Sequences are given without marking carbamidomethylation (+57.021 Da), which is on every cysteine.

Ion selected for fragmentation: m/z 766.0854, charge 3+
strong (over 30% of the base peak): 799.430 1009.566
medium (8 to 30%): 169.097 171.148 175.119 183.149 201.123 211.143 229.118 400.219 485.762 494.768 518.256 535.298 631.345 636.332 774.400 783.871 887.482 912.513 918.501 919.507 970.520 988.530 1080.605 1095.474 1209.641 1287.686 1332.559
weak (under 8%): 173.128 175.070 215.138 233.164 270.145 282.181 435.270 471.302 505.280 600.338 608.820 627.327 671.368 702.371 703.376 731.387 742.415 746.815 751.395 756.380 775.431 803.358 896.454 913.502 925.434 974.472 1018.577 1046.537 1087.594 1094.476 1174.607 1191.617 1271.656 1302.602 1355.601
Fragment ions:
- 518.256: y5
- 631.345: y6
- 702.371: y7
- 799.430: y8
- 400.219: y8++
- 912.513: y9
- 1009.566: y10
- 505.280: y10++
- 1080.605: y11
- 1209.641: y12
- 175.070: b2
- 774.400: b8
- 887.482: b9
- 988.530: b10
- 494.768: b10++
- 1087.594: b11
- 608.820: b12++
- 1287.686: b13
- 918.501: b19++
- 270.145: b3-H2O
- 756.380: b8-H2O
- 970.520: b10-H2O
- 485.762: b10-H2O++
- 535.298: b11-H2O++
- 169.097: AP internal
- 173.128: SL-CO internal
- 183.149: PL-CO internal
- 201.123: SL internal
- 211.143: PL internal
- 215.138: LT internal
- 229.118: VE internal
- 282.181: APL internal
Sequence: SSLSKDGVLTVEAPLPALGQGEK
Est. probability: 0.99
Molecular formula: C100H170N26O35
Explained intensity: 69%
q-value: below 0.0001
Precursor neutral mass: 2295.234 Da

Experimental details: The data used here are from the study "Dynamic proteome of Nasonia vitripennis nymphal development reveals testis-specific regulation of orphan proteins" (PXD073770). The origin of the sample is Nasonia vitripennis. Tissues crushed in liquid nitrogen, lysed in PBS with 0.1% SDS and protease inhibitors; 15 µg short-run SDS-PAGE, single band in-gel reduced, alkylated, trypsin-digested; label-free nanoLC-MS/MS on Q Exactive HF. For digestion, trypsin was used. Run on Q Exactive HF.